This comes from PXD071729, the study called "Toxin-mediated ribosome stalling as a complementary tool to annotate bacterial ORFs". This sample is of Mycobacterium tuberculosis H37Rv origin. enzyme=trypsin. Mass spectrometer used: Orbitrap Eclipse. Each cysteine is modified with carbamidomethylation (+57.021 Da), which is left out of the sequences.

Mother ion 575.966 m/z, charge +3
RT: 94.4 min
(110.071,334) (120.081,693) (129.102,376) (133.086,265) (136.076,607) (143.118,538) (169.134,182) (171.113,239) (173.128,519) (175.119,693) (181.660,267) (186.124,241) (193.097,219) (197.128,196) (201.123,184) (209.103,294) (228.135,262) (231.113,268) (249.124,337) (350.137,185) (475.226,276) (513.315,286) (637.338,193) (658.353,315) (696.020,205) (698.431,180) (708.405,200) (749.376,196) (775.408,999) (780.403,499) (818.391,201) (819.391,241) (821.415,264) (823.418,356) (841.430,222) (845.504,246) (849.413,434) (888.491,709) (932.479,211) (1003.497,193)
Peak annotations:
y1 +R: 175.119
y7: 775.408
y8 +I: 888.491
a2: 249.124
int EGY: 350.137
imm. F: 120.081
imm. Y: 136.076
Peptide candidates:
1) EFLEGYVIGQDTAKR [tentative, 60%]
2) something else [tentative, 40%]